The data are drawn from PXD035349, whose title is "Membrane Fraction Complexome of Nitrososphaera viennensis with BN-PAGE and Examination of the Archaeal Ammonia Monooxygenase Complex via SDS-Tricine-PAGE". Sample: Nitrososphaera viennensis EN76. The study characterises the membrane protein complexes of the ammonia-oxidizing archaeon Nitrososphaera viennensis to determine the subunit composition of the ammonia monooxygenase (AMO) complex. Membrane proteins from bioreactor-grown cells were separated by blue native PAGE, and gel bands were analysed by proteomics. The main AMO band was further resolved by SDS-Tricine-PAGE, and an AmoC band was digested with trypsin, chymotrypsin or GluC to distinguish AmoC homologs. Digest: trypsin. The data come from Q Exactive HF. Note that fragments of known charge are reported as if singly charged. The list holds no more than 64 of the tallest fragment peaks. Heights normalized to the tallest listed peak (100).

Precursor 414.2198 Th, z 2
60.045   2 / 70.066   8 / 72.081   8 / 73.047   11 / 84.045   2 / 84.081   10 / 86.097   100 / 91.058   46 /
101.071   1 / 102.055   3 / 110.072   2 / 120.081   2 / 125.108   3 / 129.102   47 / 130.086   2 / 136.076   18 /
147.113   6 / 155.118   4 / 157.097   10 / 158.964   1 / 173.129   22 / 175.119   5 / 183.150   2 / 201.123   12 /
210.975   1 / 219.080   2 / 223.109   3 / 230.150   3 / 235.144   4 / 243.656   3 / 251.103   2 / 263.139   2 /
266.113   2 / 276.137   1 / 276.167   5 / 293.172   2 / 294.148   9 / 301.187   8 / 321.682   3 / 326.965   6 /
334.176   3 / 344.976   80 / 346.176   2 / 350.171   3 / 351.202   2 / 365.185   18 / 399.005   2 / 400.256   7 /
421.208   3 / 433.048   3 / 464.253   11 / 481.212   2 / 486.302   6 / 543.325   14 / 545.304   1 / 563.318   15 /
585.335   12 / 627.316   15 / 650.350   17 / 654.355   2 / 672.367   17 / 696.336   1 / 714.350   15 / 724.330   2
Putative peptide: LSYVAM(ox)K - very high
Modified residues: oxidation on M6 | Theoretical neutral mass: 826.4259 Da | Error: -1.0 ppm | Share of listed intensity explained: 56% | Cleavages seen: 6 of 6 | Source protein: Putative radical SAM domain protein (NVIE_007950, A0A060HI89) | Position in protein: 124-130
Matched peaks:
86.097,immonium L/I
129.102,y1-H2O
173.129,a2
365.185,y3
136.076,immonium Y
650.350,y6-CH4SO
627.316,y5
714.350,y6
563.318,y5-CH4SO
201.123,b2
464.253,y4
84.081,immonium K-NH3
294.148,y2
301.187,y3-CH4SO
72.081,immonium V
400.256,y4-CH4SO
147.113,y1
230.150,y2-CH4SO
334.176,int. YVA
350.171,int. SYV
421.208,int. SYVA
346.176,b3-H2O
60.045,immonium S
481.212,int. YVAM(ox)
130.086,y1-NH3
276.137,y2-H2O
696.336,y6-H2O